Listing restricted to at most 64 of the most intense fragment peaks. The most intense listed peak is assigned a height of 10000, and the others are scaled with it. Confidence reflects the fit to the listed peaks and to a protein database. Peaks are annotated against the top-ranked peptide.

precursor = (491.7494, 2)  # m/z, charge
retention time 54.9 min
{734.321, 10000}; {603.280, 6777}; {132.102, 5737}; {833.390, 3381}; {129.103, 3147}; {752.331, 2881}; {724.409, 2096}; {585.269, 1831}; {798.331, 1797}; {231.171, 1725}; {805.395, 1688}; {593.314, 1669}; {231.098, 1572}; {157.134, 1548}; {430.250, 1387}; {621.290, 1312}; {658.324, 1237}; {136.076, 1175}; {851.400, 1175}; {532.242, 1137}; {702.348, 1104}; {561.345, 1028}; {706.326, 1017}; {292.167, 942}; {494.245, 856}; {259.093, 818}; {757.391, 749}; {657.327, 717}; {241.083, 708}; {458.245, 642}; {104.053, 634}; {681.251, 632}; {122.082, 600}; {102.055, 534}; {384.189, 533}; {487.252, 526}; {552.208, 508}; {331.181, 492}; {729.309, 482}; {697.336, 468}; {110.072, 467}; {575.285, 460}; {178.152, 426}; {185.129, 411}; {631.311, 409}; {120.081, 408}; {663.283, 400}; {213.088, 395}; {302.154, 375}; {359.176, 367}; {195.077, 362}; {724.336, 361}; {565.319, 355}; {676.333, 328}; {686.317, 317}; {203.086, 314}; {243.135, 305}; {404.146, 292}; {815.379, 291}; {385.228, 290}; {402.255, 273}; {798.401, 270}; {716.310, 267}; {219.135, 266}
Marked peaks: 132.102 is y1 +L | 231.171 is y2 +V | 561.345 is y5 +KAM | 724.409 is y6 +Y | 259.093 is b2 +EE | 621.290 is b5 +YKA | 752.331 is b6 +M | 851.400 is b7 +V | 241.083 is b2-18 | 404.146 is b3-18 | 532.242 is b4-18 | 603.280 is b5-18 | 734.321 is b6-18 | 833.390 is b7-18 | 102.055 is a1 | 231.098 is a2 | 724.336 is a6 | 203.086 is int(AM) | 292.167 is int(YK) | 302.154 is int(AMV) | 331.181 is int(KAM) | 430.250 is int(KAMV) | 494.245 is int(YKAM) | 104.053 is M immonium | 136.076 is Y immonium
First choice: EEYKAMVL
Probability: 99%
Runners-up: n/a
Elemental formula: C44H71N9O14S | Theoretical neutral mass: 981.4841 Da | Mass error: +0.1 ppm | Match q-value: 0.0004

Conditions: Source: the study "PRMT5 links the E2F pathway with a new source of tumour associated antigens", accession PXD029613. The sample analysed here came from Homo sapiens. Conditions of this sample: strain: HCT116; material: colon cancer cells. Protease digestion: not performed. Acquisition was done on Orbitrap Fusion Lumos.